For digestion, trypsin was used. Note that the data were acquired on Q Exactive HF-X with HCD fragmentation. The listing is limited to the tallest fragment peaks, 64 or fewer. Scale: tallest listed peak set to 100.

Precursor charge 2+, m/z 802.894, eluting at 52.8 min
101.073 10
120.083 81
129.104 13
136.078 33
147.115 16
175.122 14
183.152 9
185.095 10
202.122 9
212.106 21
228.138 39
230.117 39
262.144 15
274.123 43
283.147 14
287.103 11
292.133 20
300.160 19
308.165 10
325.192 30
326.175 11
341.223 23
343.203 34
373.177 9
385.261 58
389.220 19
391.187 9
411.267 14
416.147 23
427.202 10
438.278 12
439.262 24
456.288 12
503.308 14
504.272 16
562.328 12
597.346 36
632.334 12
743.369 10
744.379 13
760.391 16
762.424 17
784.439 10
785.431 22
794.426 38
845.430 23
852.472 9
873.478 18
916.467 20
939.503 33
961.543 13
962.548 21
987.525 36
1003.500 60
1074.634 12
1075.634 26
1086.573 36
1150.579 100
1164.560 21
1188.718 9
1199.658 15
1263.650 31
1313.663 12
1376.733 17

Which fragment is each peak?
[(101.073, "Imm-Q"), (120.083, "Imm-F"), (129.104, "y1-H2O"), (136.078, "Imm-Y"), (147.115, "y1"), (262.144, "y2"), (274.123, "b3-H2O"), (292.133, "b3"), (373.177, "y3-H2O"), (391.187, "y3"), (504.272, "y4"), (632.334, "y5"), (743.369, "y6-NH3"), (760.391, "y6"), (873.478, "y7"), (987.525, "y8"), (1150.579, "y9"), (1313.663, "y10")]

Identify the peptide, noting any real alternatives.
GSFYYNLQQLEDK (firm, 99%)
Probably mixed in: QTLLFSATM[Oxidation]PDPIR, charge 2, m/z 803.43; its peaks: y1 175.122, b2 230.117, b3 343.203, y3 385.261, b4 456.288, y5 597.346, y6 744.379, y7 845.430, y8 916.467, y9 1003.500, y11 1263.650